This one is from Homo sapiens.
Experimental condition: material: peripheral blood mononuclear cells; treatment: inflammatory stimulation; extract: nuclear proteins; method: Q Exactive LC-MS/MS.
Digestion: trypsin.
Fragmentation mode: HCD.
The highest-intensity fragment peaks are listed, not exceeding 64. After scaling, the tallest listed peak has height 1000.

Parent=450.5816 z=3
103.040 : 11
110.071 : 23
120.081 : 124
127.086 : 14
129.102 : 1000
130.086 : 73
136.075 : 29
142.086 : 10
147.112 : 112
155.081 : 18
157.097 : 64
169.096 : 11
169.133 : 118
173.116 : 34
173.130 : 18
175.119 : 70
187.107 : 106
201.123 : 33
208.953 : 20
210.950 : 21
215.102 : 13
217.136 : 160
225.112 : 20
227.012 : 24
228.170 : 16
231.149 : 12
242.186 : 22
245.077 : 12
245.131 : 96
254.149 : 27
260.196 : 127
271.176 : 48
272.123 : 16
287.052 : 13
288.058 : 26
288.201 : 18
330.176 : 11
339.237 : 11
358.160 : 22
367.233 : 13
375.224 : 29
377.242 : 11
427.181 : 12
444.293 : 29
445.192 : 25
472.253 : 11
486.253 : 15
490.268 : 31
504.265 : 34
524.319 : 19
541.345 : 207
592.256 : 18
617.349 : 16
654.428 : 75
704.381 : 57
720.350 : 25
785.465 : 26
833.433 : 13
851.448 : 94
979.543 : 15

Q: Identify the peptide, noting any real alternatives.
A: GVDVKFSIEDLK 99%

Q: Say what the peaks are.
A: a2 129.102 | y2 260.196 | imm F 120.081 | y1 147.112 | internal VD-CO 187.107 | y7 851.448 | y1-NH3 130.086 | b2 157.097 | y6 704.381 | y4 504.265 | internal SI 201.123 | internal DVKF 490.268 | y3 375.224 | internal SIED 445.192 | y2-H2O 242.186 | internal IED 358.160 | internal SI-CO 173.130 | y5 617.349 | b3 272.123 | internal VK 228.170 | y8 979.543 | y4-H2O 486.253 | internal VD 215.102 | y7-H2O 833.433 | internal ED 245.077

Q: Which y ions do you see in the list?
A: y1, y2, y3, y4, y5, y6, y7 and y8.

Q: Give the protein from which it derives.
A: Thymocyte nuclear protein 1 (THYN1, Q9P016), residues 70 to 81.